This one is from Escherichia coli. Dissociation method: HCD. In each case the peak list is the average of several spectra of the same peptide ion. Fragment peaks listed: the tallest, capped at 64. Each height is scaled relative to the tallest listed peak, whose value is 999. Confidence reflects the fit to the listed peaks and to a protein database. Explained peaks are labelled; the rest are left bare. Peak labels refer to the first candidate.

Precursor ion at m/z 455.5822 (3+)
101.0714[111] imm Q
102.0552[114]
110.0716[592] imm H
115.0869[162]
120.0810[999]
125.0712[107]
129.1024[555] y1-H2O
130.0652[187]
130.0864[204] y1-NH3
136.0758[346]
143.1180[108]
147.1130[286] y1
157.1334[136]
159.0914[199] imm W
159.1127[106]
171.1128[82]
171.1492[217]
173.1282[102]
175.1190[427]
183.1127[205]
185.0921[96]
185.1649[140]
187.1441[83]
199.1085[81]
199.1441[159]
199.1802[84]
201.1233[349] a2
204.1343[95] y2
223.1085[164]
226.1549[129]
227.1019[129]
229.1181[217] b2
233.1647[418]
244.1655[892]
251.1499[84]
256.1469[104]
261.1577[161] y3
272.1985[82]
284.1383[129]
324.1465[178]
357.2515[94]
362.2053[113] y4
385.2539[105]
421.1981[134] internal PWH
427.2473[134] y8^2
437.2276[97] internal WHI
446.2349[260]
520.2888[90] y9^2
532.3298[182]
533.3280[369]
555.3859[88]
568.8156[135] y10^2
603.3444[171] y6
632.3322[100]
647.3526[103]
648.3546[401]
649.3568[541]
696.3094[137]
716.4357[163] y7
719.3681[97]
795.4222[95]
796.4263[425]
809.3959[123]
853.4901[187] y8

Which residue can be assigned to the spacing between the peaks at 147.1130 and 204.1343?
Gap of 57.0213 observed, consistent with residue mass 57.0215 for glycine (G).

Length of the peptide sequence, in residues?
Number of residues: 12.

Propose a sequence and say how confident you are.
- IDPWHILQTGGK (99%)

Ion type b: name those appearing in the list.
b2.

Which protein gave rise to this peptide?
NADPH-dependent aldehyde reductase YqhD (yqhD, Q46856), residues 114 to 125.